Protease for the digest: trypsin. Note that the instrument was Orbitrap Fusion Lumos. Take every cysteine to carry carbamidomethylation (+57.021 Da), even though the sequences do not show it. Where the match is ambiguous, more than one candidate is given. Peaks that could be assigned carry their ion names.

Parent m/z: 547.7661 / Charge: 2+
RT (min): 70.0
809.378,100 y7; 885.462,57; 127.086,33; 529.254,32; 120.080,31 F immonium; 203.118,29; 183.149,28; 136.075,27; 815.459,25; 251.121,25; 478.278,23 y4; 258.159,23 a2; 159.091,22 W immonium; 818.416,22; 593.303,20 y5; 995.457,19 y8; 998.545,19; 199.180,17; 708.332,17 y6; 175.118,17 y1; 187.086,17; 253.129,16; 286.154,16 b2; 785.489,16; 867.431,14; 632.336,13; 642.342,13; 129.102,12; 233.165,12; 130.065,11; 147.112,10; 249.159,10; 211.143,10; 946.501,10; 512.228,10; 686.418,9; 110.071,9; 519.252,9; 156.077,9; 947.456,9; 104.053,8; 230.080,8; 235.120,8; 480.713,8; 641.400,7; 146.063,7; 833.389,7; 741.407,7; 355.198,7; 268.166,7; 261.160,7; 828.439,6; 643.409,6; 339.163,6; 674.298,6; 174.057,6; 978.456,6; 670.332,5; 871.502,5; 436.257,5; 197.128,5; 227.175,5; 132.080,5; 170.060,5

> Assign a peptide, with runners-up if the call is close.
* VWTDDFGVR (secure, 99%)

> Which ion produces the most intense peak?
The signal at m/z 809.378 corresponds to y7, namely the last 7 residues (TDDFGVR), charge 1+.